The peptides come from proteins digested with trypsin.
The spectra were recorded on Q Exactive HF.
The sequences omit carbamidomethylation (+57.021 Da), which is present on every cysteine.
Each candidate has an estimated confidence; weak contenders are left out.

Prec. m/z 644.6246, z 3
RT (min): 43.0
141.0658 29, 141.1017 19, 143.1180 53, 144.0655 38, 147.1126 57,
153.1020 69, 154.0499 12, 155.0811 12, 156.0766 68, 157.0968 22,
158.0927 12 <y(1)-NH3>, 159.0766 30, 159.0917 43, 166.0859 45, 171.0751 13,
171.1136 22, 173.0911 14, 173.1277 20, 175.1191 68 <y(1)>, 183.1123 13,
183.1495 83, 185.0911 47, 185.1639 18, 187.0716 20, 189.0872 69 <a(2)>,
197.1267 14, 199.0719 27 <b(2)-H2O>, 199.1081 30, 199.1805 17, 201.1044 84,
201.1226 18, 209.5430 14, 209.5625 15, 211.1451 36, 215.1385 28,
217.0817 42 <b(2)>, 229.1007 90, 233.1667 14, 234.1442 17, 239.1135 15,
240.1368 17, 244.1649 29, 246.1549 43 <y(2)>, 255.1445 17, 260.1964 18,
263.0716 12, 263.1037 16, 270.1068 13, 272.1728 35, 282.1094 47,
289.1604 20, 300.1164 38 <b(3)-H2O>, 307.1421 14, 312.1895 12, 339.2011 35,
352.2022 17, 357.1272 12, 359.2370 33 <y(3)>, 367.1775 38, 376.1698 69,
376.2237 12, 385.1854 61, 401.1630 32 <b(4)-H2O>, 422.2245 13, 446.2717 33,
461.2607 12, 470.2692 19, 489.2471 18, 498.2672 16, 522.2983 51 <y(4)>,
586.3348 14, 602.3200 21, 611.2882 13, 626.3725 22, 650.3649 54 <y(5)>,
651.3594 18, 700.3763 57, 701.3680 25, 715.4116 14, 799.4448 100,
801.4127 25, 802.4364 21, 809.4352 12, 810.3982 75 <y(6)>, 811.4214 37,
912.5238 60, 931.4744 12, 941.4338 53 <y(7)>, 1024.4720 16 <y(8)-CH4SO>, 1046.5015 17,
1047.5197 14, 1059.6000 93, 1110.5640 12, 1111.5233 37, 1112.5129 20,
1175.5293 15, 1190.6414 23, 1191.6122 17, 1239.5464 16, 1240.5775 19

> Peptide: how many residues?
16 residues long.

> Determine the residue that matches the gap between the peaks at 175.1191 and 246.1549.
The match is alanine (A): gap 71.0358, residue mass 71.0371.

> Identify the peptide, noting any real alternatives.
DTTTPIQSM(ox)MCQYLAR
Match probability: 98%
Other candidates: none found
Further peaks fit a co-eluting peptide: PMFIVNTNVPR [z=2] - b(2) 229.1007, y(2) 272.1728, b(3) 376.1698, y(5) 586.3348, y(6) 700.3763, y(7) 799.4448, y(8) 912.5238, y(9) 1059.6000, y(10) 1190.6414